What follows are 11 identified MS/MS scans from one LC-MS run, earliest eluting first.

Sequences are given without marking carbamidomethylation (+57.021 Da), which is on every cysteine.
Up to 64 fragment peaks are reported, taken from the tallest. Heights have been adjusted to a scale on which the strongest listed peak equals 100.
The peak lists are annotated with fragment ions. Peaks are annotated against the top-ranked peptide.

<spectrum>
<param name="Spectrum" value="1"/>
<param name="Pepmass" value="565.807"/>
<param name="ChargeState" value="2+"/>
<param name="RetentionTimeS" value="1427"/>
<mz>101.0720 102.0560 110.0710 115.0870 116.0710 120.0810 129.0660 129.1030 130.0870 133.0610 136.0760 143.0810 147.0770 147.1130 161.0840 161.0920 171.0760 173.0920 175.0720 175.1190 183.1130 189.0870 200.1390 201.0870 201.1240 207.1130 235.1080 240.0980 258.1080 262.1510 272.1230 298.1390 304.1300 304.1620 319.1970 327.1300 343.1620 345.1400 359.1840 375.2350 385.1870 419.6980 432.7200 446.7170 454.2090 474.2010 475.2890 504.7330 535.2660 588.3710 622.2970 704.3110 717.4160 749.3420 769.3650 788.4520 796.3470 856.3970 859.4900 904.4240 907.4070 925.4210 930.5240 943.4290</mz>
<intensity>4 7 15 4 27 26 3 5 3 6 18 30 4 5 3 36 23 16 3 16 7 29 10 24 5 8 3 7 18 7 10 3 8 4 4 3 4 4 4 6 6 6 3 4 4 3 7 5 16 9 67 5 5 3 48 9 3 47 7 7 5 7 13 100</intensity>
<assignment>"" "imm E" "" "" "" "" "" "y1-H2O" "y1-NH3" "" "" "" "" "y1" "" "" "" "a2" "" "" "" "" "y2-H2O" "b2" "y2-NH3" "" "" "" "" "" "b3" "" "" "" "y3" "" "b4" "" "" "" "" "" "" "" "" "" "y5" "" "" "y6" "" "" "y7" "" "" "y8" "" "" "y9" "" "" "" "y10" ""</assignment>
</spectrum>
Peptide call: AEAAAELGVTAK, probability 0.90
Mods: none | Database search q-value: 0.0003 | Organism: Mycobacterium tuberculosis | Residues whose order the peaks leave open: A1-E2, G8-V9, T10-A11

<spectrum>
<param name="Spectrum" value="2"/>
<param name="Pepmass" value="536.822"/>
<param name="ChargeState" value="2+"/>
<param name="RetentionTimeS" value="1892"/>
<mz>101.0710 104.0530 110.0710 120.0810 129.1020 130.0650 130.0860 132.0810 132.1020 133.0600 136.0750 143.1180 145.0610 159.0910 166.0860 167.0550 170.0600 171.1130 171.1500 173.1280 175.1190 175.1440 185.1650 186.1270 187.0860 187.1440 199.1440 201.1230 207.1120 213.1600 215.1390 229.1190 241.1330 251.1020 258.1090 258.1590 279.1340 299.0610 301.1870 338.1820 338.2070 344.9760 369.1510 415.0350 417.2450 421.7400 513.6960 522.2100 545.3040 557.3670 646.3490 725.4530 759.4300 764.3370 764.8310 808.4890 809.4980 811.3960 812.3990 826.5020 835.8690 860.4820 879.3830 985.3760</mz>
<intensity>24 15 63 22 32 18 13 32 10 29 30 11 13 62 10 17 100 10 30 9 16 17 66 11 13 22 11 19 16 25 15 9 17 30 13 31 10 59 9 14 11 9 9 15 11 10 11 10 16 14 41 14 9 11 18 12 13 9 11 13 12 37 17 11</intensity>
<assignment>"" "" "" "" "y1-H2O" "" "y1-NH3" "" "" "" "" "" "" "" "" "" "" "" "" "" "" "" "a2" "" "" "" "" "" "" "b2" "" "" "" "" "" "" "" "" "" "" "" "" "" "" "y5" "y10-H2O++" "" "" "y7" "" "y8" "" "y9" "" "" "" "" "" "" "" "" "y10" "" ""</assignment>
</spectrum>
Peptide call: LVTLTGAGGVGK, probability 0.90
Mods: none | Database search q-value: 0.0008 | Organism: Mycobacterium tuberculosis | Residues whose order the peaks leave open: L1-V2, G6-A7, G8-K12

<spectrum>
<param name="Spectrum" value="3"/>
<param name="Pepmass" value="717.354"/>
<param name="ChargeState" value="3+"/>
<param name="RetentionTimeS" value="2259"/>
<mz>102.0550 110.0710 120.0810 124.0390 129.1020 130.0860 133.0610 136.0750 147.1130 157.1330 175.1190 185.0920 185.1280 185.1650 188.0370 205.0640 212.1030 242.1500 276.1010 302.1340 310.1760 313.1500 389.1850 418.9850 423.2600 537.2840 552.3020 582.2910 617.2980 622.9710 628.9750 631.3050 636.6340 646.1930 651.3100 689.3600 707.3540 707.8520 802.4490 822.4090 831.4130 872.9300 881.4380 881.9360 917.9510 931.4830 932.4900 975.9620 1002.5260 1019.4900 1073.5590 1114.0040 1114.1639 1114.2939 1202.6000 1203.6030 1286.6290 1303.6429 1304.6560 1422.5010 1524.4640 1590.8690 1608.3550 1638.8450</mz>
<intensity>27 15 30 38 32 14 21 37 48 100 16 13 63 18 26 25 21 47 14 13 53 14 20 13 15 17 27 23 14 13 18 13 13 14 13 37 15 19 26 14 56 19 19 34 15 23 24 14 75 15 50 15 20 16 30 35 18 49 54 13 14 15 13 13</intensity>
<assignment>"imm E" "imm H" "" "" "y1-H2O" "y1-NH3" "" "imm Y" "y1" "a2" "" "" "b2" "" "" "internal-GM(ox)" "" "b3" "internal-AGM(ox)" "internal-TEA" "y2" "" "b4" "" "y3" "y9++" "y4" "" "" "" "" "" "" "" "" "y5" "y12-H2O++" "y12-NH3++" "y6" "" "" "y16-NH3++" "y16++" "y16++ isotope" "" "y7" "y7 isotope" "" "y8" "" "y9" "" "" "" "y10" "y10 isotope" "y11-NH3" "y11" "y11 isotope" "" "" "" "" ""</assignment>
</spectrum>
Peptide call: LAGM(ox)TGTAQTEAAELHEIYK, probability 0.99
Mods: oxidation on M4 | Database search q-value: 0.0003 | Organism: Mycobacterium tuberculosis | Residues whose order the peaks leave open: L1-A2, T5-Q9

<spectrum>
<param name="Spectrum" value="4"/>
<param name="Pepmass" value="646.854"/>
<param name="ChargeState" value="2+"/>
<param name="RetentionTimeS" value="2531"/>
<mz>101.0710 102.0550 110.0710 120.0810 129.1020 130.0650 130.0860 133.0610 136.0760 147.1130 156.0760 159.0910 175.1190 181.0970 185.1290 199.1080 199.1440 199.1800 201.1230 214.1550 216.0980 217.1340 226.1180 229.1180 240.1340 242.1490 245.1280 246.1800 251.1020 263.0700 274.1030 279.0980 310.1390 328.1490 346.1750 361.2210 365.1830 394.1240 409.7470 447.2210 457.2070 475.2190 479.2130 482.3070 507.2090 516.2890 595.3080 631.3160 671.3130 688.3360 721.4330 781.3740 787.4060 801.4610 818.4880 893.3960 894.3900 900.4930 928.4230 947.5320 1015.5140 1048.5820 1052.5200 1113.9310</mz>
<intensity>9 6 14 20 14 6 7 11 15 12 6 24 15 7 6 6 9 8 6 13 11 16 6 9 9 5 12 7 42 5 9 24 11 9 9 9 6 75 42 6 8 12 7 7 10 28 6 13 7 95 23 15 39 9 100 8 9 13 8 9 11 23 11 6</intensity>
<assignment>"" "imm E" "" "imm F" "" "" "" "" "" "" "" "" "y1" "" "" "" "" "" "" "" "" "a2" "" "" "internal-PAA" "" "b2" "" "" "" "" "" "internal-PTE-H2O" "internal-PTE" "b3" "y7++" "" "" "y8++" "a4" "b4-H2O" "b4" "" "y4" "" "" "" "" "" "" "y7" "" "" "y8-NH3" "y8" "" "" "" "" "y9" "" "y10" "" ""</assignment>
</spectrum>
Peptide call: FPTEPPAAPLPR, probability 0.99
Mods: none | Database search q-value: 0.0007 | Organism: Mycobacterium tuberculosis | Residues whose order the peaks leave open: F1-P2, P6-A8, P9-P11

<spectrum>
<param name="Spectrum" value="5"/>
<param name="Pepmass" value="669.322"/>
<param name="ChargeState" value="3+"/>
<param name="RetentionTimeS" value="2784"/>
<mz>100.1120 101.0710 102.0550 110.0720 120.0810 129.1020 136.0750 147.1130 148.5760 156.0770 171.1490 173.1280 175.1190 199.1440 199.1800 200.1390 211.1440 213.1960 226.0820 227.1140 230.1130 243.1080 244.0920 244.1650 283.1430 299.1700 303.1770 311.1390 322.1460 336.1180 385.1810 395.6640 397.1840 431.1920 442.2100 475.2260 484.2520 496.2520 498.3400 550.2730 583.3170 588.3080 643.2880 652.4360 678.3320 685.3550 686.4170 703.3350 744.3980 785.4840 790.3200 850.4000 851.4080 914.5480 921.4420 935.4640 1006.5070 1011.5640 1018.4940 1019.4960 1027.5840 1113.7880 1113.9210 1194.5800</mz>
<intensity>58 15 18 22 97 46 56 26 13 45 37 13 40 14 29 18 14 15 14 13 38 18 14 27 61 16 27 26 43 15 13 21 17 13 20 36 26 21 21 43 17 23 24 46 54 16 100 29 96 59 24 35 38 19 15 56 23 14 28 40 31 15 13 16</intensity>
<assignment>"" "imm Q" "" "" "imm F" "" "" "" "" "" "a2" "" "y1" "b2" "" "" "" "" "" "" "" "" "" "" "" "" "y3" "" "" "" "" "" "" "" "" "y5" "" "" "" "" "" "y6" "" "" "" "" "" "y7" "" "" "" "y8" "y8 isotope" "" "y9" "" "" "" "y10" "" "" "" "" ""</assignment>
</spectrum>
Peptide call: VVPGGGQVM(ox)M(ox)PAFDIGDAGR, probability 0.90
Mods: oxidation on M9 and oxidation on M10 | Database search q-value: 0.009 | Organism: Mycobacterium tuberculosis | Residues whose order the peaks leave open: P3-M10, G16-D17, A18-G19
Further peaks fit a co-eluting peptide: FYNQVSTPLLR, 2+, precursor 669.36. Ions: 311.14 b2, 498.34 y4, 686.42 y6, 785.48 y7, 1027.58 y9

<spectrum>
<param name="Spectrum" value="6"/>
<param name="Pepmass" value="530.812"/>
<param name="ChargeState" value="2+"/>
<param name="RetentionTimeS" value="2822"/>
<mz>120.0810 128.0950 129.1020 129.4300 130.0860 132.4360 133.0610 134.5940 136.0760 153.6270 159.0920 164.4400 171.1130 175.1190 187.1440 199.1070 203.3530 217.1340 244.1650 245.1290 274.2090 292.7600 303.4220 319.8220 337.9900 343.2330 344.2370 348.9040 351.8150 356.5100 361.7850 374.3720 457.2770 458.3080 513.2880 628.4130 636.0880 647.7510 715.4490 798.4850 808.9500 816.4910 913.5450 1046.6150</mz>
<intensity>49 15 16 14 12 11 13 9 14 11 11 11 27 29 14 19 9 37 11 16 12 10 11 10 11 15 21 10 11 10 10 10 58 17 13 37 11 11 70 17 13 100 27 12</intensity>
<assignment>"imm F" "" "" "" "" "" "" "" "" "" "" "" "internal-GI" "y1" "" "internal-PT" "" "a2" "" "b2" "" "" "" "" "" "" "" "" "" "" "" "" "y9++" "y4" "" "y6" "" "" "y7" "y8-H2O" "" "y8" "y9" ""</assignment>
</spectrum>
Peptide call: FPTSGIAVLR, probability 0.99
Mods: none | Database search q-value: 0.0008 | Organism: Mycobacterium tuberculosis | Residues whose order the peaks leave open: G5-I6, A7-L9

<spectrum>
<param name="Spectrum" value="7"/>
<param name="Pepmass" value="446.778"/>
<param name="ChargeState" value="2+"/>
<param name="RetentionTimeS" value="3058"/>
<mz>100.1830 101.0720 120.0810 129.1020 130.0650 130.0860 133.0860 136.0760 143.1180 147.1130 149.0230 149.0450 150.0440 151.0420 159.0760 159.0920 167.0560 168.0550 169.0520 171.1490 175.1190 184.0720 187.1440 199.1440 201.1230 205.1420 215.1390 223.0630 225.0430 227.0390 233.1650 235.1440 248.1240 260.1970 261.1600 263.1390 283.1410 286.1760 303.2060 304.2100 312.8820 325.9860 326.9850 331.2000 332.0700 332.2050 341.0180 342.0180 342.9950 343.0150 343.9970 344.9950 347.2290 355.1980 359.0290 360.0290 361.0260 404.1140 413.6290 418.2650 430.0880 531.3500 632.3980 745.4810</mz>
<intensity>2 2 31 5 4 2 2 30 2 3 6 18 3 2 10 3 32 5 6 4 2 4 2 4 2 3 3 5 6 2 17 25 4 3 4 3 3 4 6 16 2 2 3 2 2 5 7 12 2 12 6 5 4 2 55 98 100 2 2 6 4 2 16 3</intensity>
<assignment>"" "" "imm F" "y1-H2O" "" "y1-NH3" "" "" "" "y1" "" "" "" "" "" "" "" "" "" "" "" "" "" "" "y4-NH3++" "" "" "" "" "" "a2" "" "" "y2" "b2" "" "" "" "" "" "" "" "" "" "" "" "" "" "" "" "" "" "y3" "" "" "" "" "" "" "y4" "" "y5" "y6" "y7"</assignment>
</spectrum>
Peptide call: FLTLASLK, probability 0.90
Mods: none | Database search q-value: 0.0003 | Organism: Mycobacterium tuberculosis | Residues whose order the peaks leave open: none

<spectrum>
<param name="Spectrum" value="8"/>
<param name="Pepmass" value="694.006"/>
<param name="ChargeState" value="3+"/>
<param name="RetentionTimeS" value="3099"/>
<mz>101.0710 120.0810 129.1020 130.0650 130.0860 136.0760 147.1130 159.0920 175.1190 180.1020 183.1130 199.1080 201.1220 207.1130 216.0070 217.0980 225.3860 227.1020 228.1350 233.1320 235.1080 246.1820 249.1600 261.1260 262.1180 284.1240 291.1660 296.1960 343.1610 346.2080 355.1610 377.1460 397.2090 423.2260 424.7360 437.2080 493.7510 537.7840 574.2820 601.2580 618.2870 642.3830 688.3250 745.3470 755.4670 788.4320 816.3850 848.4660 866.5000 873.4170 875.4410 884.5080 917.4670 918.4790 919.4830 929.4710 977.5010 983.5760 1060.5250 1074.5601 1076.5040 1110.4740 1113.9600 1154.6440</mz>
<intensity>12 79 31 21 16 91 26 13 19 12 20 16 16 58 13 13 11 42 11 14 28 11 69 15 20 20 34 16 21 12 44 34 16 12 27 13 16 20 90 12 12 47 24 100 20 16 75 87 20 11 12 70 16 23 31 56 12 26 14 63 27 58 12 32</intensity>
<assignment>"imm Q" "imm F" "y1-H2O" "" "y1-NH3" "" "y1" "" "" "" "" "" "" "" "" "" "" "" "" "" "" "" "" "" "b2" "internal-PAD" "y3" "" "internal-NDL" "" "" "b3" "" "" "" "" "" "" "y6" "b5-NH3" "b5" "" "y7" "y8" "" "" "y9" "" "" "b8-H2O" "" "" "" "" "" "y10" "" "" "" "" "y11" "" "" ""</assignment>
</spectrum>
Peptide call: FNDLQATTLM(ox)LAGNPADSGK, probability 0.99
Mods: oxidation on M10 | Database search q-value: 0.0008 | Organism: Mycobacterium tuberculosis | Residues whose order the peaks leave open: F1-N2, L4-Q5, A6-L9, P15-D17, S18-G19
Further peaks fit a co-eluting peptide: AYGNVELPLADVK, 2+, precursor 694.87. Ions: 235.11 b2, 246.18 y2, 642.38 y6, 755.47 y7, 884.51 y8, 983.58 y9, 1154.64 y11

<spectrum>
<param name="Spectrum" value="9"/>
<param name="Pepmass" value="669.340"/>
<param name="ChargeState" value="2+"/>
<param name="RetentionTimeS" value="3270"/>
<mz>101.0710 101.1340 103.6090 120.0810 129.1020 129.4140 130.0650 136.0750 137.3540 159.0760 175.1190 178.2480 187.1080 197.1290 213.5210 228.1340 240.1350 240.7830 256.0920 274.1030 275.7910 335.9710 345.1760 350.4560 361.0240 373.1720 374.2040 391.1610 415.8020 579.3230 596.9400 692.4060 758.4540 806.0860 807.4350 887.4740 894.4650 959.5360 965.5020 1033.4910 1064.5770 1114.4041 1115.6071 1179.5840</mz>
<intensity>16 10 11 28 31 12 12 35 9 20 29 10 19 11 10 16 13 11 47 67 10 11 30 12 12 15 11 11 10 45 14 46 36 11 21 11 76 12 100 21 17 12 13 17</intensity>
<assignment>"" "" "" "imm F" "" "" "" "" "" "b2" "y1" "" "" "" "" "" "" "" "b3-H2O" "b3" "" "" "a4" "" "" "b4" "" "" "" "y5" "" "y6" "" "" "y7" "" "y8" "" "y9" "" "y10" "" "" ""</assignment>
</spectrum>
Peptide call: ASDVASDIGSFIR, probability 0.99
Mods: none | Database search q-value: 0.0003 | Organism: Mycobacterium tuberculosis | Residues whose order the peaks leave open: A1-S2, G9-I12

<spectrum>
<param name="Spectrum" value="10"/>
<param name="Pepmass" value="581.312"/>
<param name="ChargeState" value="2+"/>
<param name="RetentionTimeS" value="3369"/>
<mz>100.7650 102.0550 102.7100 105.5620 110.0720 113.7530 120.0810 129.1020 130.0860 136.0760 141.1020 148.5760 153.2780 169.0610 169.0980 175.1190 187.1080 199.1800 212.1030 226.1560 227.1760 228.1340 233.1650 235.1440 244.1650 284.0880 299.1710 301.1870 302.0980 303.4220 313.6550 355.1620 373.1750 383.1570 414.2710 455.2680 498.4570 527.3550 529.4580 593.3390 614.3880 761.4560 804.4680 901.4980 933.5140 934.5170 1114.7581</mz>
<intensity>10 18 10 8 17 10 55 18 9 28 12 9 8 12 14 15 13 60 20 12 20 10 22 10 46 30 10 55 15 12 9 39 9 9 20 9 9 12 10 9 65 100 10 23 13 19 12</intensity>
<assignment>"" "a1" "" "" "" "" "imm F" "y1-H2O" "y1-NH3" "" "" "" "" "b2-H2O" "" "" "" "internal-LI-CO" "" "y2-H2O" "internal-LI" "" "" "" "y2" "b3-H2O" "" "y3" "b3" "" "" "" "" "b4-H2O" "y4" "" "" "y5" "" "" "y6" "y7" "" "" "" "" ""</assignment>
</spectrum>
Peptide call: EGDVFSLIGPK, probability 0.99
Mods: none | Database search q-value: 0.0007 | Organism: Mycobacterium tuberculosis | Residues whose order the peaks leave open: E1-D3, P10-K11

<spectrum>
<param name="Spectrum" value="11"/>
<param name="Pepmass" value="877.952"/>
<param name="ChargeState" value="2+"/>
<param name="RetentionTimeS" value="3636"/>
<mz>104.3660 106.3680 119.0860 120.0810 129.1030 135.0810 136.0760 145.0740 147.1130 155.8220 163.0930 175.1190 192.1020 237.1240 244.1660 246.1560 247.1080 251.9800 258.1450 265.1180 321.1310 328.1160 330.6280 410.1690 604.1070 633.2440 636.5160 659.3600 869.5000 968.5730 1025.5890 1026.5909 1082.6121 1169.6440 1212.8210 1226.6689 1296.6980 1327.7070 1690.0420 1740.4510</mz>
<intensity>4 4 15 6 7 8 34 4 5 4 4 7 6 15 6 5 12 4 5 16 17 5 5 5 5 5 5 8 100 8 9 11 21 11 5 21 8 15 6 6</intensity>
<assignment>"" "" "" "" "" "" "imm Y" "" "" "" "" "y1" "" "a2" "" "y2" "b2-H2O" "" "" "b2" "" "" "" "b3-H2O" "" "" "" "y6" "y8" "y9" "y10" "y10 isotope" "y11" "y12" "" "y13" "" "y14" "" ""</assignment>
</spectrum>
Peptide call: YTYTGSGGVPLGGWLAR, probability 0.90
Mods: none | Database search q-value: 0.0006 | Organism: Mycobacterium tuberculosis | Residues whose order the peaks leave open: Y1-T2, P10-L11, G12-L15

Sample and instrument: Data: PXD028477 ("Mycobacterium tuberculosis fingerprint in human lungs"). Species listed for the study: Homo sapiens and Mycobacterium tuberculosis H37Rv. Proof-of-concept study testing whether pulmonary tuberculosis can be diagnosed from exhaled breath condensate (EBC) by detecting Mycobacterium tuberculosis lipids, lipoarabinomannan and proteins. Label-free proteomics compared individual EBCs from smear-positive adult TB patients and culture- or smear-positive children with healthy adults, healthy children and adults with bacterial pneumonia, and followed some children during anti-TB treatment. EBC lyophilised; 35 µg protein in 5% SDS, TCEP/chloroacetamide, S-Trap trypsin digestion; nanoLC C18 50 cm, 60 min gradient, Q Exactive HF-X DDA top12 HCD; Mascot search against human and M. tuberculosis H37Rv. Sample conditions: material: exhaled breath condensate; extract: total protein, trypsin digest. Protein digestion was performed with trypsin. The mass spectrometer was Q Exactive HF-X.